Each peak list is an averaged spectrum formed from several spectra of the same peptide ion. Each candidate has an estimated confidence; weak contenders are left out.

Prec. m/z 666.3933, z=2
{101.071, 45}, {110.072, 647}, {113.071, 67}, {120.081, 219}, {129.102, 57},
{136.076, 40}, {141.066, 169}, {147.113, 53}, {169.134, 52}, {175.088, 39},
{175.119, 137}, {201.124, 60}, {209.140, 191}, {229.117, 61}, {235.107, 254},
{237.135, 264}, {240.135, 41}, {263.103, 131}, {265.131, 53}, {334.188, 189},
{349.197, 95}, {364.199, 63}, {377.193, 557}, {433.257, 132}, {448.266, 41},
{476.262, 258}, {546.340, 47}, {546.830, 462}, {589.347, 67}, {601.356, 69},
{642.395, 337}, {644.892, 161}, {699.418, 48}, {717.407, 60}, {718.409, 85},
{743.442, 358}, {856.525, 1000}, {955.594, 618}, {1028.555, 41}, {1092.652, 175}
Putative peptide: [+43.0058]-PVHVLTPIASVR [confident, 99%]
PTMs: carbamylation on the N-terminus
Order not fixed by the main ion series: P7-V11
Peak annotations: 856.53 y8+, 110.07 immonium H, 955.59 y9+, 377.19 b3+, 546.83 y10++, 743.44 y7+, 642.40 y6+, 237.14 int. VH, 476.26 b4+, 209.14 int. VH-CO, 1092.65 y10+, 141.07 b1+, 175.12 y1+, 349.20 a3+, 589.35 b5+, 113.07 a1+, 240.14 b2+, 448.27 a4+

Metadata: Species of origin: Escherichia coli. Tandem mass spectra were obtained by HCD.